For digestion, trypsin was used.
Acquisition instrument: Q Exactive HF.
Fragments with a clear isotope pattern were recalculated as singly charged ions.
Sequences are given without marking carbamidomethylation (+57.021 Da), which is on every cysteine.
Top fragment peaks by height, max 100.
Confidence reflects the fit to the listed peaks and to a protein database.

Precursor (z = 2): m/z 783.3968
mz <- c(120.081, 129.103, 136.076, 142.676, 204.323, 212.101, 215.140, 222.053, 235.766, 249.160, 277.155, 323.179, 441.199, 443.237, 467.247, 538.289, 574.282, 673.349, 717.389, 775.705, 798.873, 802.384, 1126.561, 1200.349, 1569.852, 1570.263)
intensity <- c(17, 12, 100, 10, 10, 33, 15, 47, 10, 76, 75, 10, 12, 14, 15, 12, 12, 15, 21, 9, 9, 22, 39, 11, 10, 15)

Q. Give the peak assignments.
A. y4 = 443.237; y5 +M = 574.282; y6 +V = 673.349; y7 +E = 802.384; y10 +PNI = 1126.561; b2 +IY = 277.155; a2 = 249.160; PN internal = 212.101; imm(Y) = 136.076

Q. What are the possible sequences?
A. IYYPNIEVMGNPR
Confidence in the match: good

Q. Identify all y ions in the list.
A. y4, y5, y6, y7 and y10.

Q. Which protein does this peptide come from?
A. Peptidase S8/S53 domain-containing protein (SMACR_00009, A0A8S8ZDY1), residues 973 to 985.

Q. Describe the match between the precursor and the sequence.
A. Referenced to the computed m/z of 783.3927, the error is +5.3 ppm.

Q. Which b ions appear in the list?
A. b2.